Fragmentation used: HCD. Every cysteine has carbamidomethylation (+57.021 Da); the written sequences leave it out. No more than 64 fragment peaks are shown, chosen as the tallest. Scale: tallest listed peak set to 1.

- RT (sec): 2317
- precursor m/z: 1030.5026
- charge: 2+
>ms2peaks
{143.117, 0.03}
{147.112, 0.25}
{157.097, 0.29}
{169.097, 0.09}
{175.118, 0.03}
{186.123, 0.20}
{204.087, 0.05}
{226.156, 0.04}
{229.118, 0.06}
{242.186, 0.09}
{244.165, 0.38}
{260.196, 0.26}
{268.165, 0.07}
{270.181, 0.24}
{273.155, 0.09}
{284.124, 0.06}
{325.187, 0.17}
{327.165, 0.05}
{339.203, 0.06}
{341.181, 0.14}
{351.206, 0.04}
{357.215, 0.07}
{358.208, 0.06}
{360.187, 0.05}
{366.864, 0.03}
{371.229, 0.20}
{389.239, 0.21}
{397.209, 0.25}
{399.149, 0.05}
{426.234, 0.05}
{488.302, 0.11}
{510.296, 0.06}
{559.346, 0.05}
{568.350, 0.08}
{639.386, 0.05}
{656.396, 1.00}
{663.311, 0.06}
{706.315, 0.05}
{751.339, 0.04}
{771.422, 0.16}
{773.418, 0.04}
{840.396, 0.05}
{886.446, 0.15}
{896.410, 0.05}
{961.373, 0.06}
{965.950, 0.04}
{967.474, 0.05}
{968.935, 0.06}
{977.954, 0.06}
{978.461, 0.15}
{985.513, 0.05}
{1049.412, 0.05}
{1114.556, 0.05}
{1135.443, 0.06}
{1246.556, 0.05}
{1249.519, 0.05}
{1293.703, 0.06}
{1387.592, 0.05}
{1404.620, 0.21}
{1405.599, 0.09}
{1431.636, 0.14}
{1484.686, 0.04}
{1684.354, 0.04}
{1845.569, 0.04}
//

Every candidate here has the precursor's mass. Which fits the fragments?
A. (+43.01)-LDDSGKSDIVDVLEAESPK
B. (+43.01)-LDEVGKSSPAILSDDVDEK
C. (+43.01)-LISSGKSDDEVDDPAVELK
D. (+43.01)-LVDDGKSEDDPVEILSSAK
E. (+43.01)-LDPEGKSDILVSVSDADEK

Answer: C, (+43.01)-LISSGKSDDEVDDPAVELK.

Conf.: 0.99
Fragment matches: y1 (147.112), b1 (157.097), PA internal (169.097), GK internal (186.123), EV internal (229.118), a2 (242.186), y2 (260.196), PAV internal (268.165), b2 (270.181), SGK internal (273.155), DPA internal (284.124), b3-H2O (339.203), b3 (357.215), SSGK internal (360.187), y3-H2O (371.229), y3 (389.239), PAVE internal (397.209), DDPA internal (399.149), b4-H2O (426.234), y4 (488.302), y5 (559.346), y6 (656.396), b14++ (751.339), y7 (771.422), y8 (886.446), y9 (985.513), y10 (1114.556), b13-NH3 (1387.592), b13 (1404.620), y13 (1431.636)